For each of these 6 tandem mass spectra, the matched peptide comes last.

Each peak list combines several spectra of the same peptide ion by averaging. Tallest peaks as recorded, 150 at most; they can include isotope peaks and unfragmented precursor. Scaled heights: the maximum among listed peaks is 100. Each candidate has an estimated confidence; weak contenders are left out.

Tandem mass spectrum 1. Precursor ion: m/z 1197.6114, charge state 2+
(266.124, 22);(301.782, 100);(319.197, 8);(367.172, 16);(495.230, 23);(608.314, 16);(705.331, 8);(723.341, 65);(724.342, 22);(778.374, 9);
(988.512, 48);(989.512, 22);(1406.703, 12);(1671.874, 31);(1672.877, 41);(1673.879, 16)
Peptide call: AGHTGALDPLATGMLPIC(cam)LGEATK (prob. 90%)
Interpreted peaks:
mz,ion
723.341,b(8)
988.512,y(9)
1672.877,y(16) 13C
1671.874,y(16)
495.230,b(6)
989.512,y(9) 13C
266.124,b(3)
724.342,b(8) 13C
608.314,b(7)
1673.879,y(16) 13C2
367.172,b(4)
1406.703,b(15)
778.374,y(7)
705.331,b(8)-H2O
319.197,y(3)

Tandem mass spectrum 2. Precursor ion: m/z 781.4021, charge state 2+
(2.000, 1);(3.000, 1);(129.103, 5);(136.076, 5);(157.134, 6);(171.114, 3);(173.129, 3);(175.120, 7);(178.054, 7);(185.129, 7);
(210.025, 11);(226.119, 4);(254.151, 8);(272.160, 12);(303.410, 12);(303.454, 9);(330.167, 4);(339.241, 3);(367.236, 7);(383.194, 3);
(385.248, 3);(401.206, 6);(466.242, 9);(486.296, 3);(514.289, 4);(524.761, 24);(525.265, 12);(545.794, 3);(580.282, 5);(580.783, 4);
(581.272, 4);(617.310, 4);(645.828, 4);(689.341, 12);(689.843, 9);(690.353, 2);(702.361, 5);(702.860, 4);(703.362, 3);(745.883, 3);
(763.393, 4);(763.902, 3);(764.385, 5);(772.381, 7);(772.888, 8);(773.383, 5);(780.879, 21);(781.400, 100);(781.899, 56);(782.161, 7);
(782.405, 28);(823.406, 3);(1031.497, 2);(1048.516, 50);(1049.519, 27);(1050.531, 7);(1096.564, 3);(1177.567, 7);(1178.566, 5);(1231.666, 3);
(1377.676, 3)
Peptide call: ALSLEPQNKDYQR (prob. 99%)
Interpreted peaks:
mz,ion
781.400,precursor²⁺
781.899,precursor²⁺ 13C
1048.516,y(8)
782.405,precursor²⁺ 13C2
1049.519,y(8) 13C
524.761,y(8)²⁺
689.341,y(11)²⁺
272.160,b(3)
525.265,y(8)²⁺ 13C
466.242,y(3)
689.843,y(11)²⁺ 13C
772.888,precursor-NH3²⁺
254.151,b(3)-H2O
175.120,y(1)
1177.567,y(9)
367.236,b(4)-H2O
1050.531,y(8) 13C2
185.129,b(2)
157.134,a(2)
773.383,precursor-NH3²⁺ 13C
136.076,imm(Y)
1178.566,y(9) 13C
580.282,y(9)-H2O²⁺
330.167,internal SLE
226.119,internal PQ
580.783,y(9)-H2O²⁺ 13C
514.289,b(5)
581.272,y(4)
645.828,y(10)²⁺
823.406,y(6)
486.296,a(5)
1096.564,b(10)
745.883,y(12)²⁺
385.248,b(4)
1377.676,y(11)
1031.497,y(8)-NH3
690.353,y(11)²⁺ 13C2

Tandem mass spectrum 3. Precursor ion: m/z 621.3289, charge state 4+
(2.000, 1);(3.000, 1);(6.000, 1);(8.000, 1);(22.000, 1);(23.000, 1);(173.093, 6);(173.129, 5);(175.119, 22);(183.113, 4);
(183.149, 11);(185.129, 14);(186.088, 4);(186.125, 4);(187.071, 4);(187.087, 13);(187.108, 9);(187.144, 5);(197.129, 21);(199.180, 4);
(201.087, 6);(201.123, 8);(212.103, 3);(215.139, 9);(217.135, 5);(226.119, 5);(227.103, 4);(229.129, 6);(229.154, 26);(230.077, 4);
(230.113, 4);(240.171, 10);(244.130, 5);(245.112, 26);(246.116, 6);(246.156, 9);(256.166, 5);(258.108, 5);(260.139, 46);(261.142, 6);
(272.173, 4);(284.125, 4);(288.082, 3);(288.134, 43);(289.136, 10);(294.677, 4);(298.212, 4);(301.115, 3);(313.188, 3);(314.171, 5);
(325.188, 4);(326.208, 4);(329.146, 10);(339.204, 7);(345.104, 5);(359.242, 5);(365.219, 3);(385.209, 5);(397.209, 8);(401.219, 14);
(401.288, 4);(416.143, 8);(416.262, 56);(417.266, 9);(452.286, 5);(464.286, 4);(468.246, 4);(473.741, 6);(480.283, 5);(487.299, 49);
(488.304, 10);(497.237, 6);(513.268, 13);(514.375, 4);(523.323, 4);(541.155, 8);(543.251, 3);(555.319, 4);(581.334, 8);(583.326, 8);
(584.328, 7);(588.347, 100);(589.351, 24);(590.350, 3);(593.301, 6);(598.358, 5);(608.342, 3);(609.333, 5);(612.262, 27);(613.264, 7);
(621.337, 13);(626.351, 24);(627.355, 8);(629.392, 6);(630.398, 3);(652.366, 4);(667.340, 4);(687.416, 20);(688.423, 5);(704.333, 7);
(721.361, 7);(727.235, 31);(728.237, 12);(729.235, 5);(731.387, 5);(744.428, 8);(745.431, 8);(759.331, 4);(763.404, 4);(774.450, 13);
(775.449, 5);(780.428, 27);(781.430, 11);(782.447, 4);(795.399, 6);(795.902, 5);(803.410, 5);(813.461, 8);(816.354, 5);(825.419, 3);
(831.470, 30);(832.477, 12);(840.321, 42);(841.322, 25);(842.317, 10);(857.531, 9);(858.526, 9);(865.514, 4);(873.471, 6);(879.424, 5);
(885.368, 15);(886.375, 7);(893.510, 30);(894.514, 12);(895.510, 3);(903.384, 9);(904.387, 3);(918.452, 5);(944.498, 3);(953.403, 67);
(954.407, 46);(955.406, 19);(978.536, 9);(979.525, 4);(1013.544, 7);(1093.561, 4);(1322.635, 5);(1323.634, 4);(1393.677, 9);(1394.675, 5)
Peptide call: ALAEQLPGIPVAGGDDFGSVTAGLAR (prob. 99%)
Interpreted peaks:
mz,ion
588.347,y(6)
416.262,y(4)
487.299,y(5)
831.470,y(9)
893.510,b(9)
780.428,b(8)
589.351,y(6) 13C
626.351,b(6)
175.119,y(1)
687.416,y(7)
185.129,b(2)
513.268,b(5)
774.450,y(8)
621.337,precursor⁴⁺
894.514,b(9) 13C
832.477,y(9) 13C
781.430,b(8) 13C
488.304,y(5) 13C
329.146,internal AEQ
1393.677,y(15)
417.266,y(4) 13C
978.536,y(10)
246.156,y(2)
813.461,y(9)-H2O
627.355,b(6) 13C
339.204,internal QLP
497.237,internal PVAGGD
795.399,y(17)²⁺
229.129,y(2)-NH3
688.423,y(7) 13C
1394.675,y(15) 13C
244.130,internal GSV
359.242,y(3)
598.358,a(6)
256.166,b(3)
226.119,internal GSV-H2O
775.449,y(8) 13C
345.104,internal GGDD
385.209,b(4)
314.171,internal LAE
1322.635,y(14)
795.902,y(17)²⁺ 13C
865.514,a(9)
468.246,internal EQLP
763.404,b(8)-NH3
294.677,y(6)²⁺
979.525,y(10) 13C
1093.561,y(11)
230.113,internal TAG
230.077,internal GGD
186.088,internal AGG
464.286,internal PGIPV
325.188,internal PVAG
1323.634,y(14) 13C
301.115,internal AGGD
895.510,b(9) 13C2
608.342,b(6)-H2O
590.350,y(6) 13C2
313.188,internal AGLA
212.103,internal TAG-H2O
365.219,internal PGIP
288.082,internal GDD

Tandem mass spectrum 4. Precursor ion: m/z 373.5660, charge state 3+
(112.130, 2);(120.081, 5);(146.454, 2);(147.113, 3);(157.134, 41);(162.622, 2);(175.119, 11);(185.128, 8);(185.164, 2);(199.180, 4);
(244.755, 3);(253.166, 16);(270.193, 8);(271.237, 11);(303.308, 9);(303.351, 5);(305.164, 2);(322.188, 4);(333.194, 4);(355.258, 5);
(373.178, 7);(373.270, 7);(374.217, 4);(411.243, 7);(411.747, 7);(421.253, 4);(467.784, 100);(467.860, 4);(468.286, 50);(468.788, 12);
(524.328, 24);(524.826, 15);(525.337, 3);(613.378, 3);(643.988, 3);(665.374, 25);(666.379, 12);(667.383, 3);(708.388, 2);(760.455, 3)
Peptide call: ALLRPFVFR (prob. 99%)
Interpreted peaks:
mz,ion
467.784,y(7)²⁺
468.286,y(7)²⁺ 13C
157.134,a(2)
665.374,y(5)
524.328,y(8)²⁺
524.826,y(8)²⁺ 13C
468.788,y(7)²⁺ 13C2
666.379,y(5) 13C
175.119,y(1)
185.128,b(2)
270.193,internal LR
411.747,y(6)²⁺ 13C
411.243,y(6)²⁺
120.081,imm(F)
421.253,y(3)
322.188,y(2)
333.194,y(5)²⁺
525.337,y(8)²⁺ 13C2
667.383,y(5) 13C2
305.164,y(2)-NH3

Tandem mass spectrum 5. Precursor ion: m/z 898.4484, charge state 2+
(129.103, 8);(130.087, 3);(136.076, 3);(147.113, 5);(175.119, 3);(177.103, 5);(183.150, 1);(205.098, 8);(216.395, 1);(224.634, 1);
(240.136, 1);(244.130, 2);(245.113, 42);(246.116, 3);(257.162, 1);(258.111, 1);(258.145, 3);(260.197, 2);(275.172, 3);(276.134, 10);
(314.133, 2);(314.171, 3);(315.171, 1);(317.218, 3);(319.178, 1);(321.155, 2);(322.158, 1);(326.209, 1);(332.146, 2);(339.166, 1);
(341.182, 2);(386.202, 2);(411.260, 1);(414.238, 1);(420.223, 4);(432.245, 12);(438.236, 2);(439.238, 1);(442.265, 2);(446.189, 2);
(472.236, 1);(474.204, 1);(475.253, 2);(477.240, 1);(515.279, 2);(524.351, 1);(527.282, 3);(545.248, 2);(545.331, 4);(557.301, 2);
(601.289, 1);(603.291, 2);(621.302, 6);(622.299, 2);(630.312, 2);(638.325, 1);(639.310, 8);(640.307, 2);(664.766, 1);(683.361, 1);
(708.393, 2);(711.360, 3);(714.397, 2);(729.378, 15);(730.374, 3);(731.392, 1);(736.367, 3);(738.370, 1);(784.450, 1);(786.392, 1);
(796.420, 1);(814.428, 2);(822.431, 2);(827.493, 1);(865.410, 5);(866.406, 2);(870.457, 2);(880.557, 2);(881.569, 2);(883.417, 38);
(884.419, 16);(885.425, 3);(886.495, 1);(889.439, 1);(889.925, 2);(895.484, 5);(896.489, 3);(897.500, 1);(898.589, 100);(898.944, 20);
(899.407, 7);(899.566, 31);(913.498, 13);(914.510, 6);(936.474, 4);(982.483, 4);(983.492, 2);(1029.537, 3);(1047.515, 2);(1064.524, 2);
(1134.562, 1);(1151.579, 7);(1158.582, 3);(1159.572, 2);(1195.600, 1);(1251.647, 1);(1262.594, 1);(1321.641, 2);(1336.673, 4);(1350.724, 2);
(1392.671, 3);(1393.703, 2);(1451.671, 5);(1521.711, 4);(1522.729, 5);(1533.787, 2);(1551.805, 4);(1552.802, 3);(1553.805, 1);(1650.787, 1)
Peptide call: AMRELLLSDEYAEQK (prob. 99%)
Interpreted peaks:
mz,ion
129.103,y(1)-H2O
621.302,y(5)-NH3
147.113,y(1)
1522.729,b(13) 13C
1521.711,b(13)
1029.537,b(9)
1158.582,b(10)
275.172,y(2)
258.145,y(2)-NH3
136.076,imm(Y)
1392.671,b(12)
130.087,y(1)-NH3
889.925,precursor-NH3²⁺
714.397,b(6)
475.253,y(4)
515.279,b(9)²⁺
1321.641,b(11)
386.202,y(3)-H2O
1064.524,y(9)-H2O
341.182,b(3)-H2O
622.299,y(5)-NH3 13C
1159.572,b(10) 13C
257.162,y(2)-H2O
1195.600,y(10)
827.493,b(7)
414.238,b(7)²⁺
638.325,y(5)
889.439,precursor-H2O²⁺
601.289,b(5)

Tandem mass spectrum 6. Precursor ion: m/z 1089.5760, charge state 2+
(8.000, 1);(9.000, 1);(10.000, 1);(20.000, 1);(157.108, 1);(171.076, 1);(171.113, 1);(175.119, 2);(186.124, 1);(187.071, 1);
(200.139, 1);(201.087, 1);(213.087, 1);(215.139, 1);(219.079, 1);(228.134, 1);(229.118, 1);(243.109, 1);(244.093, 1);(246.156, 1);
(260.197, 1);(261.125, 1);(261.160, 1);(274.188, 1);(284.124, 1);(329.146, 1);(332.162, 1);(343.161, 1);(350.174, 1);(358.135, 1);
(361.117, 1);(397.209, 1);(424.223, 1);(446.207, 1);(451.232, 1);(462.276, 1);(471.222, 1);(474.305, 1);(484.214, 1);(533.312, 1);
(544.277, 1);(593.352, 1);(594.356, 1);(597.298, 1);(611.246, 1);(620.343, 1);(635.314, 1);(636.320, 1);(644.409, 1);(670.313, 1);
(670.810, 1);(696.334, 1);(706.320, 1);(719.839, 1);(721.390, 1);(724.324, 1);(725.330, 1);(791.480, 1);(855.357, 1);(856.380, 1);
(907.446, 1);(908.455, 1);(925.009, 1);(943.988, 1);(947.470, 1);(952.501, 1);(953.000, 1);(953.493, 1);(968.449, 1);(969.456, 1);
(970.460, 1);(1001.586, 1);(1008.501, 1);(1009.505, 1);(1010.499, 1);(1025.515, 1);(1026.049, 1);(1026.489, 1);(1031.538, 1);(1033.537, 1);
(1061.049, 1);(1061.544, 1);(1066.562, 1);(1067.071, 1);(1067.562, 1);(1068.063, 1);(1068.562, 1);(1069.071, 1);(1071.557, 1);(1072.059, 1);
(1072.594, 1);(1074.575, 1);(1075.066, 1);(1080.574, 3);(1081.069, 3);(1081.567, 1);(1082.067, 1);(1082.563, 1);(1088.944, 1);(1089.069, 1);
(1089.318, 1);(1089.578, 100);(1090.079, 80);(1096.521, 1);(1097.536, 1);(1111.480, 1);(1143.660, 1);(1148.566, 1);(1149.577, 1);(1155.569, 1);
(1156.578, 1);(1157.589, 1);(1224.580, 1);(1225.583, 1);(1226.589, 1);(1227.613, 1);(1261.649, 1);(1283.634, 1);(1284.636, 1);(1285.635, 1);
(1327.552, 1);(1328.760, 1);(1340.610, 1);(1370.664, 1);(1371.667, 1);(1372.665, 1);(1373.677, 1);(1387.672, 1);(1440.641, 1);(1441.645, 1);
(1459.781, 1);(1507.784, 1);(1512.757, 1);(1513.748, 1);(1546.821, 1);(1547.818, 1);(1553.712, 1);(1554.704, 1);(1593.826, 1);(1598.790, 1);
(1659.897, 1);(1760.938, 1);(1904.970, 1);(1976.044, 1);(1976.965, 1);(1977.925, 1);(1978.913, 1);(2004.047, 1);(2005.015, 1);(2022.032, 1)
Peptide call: AGGGSATLSMGQAAARFGLSLVR (prob. 90%)
Interpreted peaks:
mz,ion
1089.578,precursor²⁺
1090.079,precursor²⁺ 13C
1081.069,precursor-H2O²⁺ 13C
1080.574,precursor-H2O²⁺
175.119,y(1)
1081.567,precursor-H2O²⁺ 13C2
2004.047,b(22)
1546.821,y(15)-NH3
1371.667,b(16)-NH3 13C
1082.067,precursor-H2O²⁺ 13C3
1370.664,b(16)-NH3
1372.665,b(16)-NH3 13C2
1459.781,y(14)-NH3
791.480,y(7)
1976.044,y(20)-NH3
1547.818,y(15)-NH3 13C
1143.660,y(11)-NH3
597.298,b(8)-H2O
484.214,b(7)-H2O
1659.897,y(16)-NH3
243.109,b(4)
1387.672,b(16)
1001.586,y(9)-NH3
1373.677,b(16)-NH3 13C3
1904.970,b(21)
644.409,y(6)
1760.938,y(17)-NH3
943.988,b(21)-H2O²⁺
474.305,y(4)
157.108,y(1)-H2O
925.009,y(18)²⁺
274.188,y(2)
332.162,internal LSM

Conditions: Sample organism: Escherichia coli. Acquired with HCD fragmentation.